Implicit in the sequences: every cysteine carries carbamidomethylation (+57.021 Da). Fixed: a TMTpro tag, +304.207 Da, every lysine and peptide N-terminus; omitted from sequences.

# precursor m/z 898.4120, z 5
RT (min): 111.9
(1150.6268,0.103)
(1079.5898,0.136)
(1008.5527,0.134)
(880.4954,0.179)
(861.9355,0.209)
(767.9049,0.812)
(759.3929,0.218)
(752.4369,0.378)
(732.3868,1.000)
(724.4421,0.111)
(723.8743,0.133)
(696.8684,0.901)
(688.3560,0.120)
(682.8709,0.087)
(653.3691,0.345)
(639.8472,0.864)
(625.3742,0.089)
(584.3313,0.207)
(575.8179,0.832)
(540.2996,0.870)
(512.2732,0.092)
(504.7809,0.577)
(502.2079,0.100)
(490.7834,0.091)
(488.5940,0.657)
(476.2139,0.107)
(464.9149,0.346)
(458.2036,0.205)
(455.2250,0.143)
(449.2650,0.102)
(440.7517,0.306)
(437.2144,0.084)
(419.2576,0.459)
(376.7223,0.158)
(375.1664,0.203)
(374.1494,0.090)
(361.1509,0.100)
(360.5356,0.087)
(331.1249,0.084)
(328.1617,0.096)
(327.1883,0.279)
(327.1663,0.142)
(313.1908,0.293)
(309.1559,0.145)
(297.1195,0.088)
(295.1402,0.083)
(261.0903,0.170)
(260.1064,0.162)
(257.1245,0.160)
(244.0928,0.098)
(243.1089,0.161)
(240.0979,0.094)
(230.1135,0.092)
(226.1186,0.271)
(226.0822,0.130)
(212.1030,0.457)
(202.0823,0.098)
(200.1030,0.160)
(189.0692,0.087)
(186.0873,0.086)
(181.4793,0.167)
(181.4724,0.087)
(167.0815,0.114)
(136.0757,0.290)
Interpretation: NPHVQQAAQNAAMGAAQGAMNQPQTQYSATPNYTYSNEM, high, 90%
Mods: only the fixed ones | Formula: C182[13C]7H288N54[15N]2O65S3 | Precursor mass error: -1.2 ppm | Intensity explained: 80% | Bond coverage: 12 of 38 | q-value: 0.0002
Fragment ions:
  136.08 imm Y
  186.09 int NA
  189.07 int MG
  200.10 int QA
  202.08 int SN
  212.10 int PN
  226.08 int NE-18
  226.12 int QP
  230.11 int QT
  243.11 int QN
  244.09 int NE
  257.12 int QQ
  260.11 int AMG
  261.09 y2-18
  309.16 int PQT-18
  327.17 int PQT
  327.19 b3^2
  328.16 int QQA
  331.12 int SNE
  374.15 int MNQ
  375.17 int PNY
  376.72 b4^2
  419.26 b1
  440.75 b5^2
  455.23 int QPQT
  476.21 int TPNY
  504.78 b6^2
  540.30 b7^2
  575.82 b8^2
  625.37 a3
  639.85 b9^2
  653.37 b3
  688.36 b10-17^2
  696.87 b10^2
  723.87 b11-17^2
  724.44 a4
  732.39 b11^2
  752.44 b4
  759.39 b12-17^2
  767.90 b12^2
  861.94 b14^2
  880.50 b5
  1008.55 b6
  1079.59 b7
  1150.63 b8

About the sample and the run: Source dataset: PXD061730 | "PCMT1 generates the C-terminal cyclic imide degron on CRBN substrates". The study covers Homo sapiens and Mus musculus. Experimental condition: run type: fraction series; material: hippocampus; tmt channels: wild type and Crbn knockout mice (4 each); fraction: 10. Protease used: trypsin. Fragmentation was carried out by HCD, with Orbitrap Eclipse as the instrument.